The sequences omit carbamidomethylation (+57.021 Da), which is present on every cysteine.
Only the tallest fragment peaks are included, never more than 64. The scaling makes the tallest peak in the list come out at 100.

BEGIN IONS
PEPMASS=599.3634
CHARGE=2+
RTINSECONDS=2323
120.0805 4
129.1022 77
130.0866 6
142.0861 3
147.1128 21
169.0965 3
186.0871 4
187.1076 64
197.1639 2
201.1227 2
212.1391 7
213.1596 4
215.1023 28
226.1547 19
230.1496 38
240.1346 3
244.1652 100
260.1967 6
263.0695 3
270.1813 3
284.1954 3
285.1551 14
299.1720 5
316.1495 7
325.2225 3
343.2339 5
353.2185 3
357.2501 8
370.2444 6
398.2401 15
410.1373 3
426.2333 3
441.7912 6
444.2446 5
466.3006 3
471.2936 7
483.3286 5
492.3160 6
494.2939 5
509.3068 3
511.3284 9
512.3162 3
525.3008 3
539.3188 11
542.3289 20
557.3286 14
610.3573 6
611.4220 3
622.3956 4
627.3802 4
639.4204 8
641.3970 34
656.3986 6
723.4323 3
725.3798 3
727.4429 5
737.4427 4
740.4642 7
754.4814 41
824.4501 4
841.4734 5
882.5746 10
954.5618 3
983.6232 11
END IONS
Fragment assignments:
- y1 +K, 147.11
- y2 +P, 244.17
- y3 +L, 357.25
- y4 +N, 471.29
- y5 +A, 542.33
- y6 +V, 641.40
- y7 +L, 754.48
- y8 +K, 882.57
- y8^2, 441.79
- y9 +T, 983.62
- y9^2, 492.32
- b2 +DV, 215.10
- b3 +T, 316.15
- b4 +K, 444.24
- b5 +L, 557.33
- b6 +V, 656.40
- b8 +AN, 841.47
- b9 +L, 954.56
- y1-H2O, 129.10
- y1-NH3, 130.09
- y2-H2O, 226.15
- y5-NH3, 525.30
- b4-H2O, 426.23
- b5-H2O, 539.32
- b8-NH3, 824.45
- a2, 187.11
- int AN, 186.09
- int VT, 201.12
- int TK-H2O, 212.14
- int LV, 213.16
- int TK, 230.15
- int LVA, 284.20
- int VAN, 285.16
- int ANL, 299.17
- int TKL-H2O, 325.22
- int TKL, 343.23
- int LVAN, 398.24
Proposed peptide: DVTKLVANLPK (confidence 0.99)
Chemical formula: C54H96N14O16
Calculated monoisotopic mass: 1196.7129 Da
Precursor mass error: -0.5 ppm
Measured neutral mass: 1196.712 Da

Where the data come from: Experimental condition: run type: standard. Dissociation method: HCD. No biological sample was used; the peptides were synthesised.